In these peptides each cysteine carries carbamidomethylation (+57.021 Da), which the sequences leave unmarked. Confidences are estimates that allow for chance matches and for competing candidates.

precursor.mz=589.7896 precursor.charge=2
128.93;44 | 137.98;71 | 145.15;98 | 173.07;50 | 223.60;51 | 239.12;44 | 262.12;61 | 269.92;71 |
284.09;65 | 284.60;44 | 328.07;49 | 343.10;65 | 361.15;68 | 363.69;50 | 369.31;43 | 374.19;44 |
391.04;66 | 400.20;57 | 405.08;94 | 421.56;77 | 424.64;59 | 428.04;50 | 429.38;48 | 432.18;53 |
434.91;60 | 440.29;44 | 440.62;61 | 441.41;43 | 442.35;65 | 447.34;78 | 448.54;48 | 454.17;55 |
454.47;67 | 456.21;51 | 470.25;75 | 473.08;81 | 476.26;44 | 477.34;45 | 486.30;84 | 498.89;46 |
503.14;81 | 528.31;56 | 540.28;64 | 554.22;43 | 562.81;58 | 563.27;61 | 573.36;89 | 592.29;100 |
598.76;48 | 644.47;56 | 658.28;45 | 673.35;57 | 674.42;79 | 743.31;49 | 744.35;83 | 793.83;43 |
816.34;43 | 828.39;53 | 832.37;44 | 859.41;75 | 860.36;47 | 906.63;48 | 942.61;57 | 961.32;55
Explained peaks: y2 +DK at 262.12 | y3 +V at 361.15 | y4 +A at 432.18 | y5 +A at 503.14 | y7 +GI at 673.35 | y8 +A at 744.35 | y9 +D at 859.41 | b2 +TA at 173.07 | b6 at 563.27 | a2 at 145.15 | y9 M+1 at 860.36
Best hit: TAM[Oxidation]DAGIAAVDK [99%]
Modified residues: oxidation on M3 | Chemical formula: C48H83N13O19S | Theoretical neutral mass: 1177.5649 Da | Error: -0.2 ppm | From protein: Carboxysome shell protein CcmK (ccmK, Q10WQ2) | Species: Trichodesmium erythraeum | Residues the ladder does not order: T1-A2, D11-K12

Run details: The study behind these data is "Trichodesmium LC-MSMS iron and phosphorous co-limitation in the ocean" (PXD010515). Organism(s): Trichodesmium erythraeum IMS101. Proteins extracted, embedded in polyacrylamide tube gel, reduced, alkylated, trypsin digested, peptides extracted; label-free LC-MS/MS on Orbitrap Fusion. Recorded for this sample: strain: IMS101. Digestion: trypsin. Instrument of acquisition: Orbitrap Fusion. Expect fragment mass errors of up to 0.5 m/z.